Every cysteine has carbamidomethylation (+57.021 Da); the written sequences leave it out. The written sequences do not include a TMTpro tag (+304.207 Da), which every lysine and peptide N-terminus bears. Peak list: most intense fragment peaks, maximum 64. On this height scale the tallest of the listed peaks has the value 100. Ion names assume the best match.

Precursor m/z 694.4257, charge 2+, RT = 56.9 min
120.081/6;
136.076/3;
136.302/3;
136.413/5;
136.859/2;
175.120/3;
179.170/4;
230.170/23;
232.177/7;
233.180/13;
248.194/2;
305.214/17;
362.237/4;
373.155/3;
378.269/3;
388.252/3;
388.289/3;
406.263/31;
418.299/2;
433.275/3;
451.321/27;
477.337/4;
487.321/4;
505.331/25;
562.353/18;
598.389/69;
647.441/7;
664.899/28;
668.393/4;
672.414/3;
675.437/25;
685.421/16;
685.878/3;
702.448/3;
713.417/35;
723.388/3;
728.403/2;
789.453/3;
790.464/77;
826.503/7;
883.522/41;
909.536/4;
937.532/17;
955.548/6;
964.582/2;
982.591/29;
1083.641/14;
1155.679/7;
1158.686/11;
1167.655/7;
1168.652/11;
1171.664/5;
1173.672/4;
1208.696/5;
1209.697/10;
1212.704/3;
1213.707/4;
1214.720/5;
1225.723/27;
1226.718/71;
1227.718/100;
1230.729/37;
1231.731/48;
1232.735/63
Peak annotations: 451.32 [y1]; 598.39 [y2]; 713.42 [y3]; 826.50 [y4]; 883.52 [y5]; 982.59 [y6]; 406.26 [b1]; 505.33 [b2]; 562.35 [b3]; 675.44 [b4]; 790.46 [b5]; 937.53 [b6]; 964.58 [y6-H2O]; 487.32 [b2-H2O]; 378.27 [a1]; 477.34 [a2]; 647.44 [a4]; 909.54 [a6]; 685.42 [precursor-H2O²⁺]; 120.08 [F immonium]; 305.21 [cleaved tag]
Top candidate: TVGIDFK
Confidence in the match: near certain
Other candidates: none close
Chemical formula: C52[13C]14H108N10[15N]4O17; Theoretical neutral mass: 1386.8368 Da

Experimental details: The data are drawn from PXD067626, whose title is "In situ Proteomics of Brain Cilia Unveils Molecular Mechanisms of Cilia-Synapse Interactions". This one is from Mus musculus. Experimental condition: extract: streptavidin-enriched biotinylated proteins; fraction: fraction 7. Protease used: trypsin. Note that fragmentation was by HCD.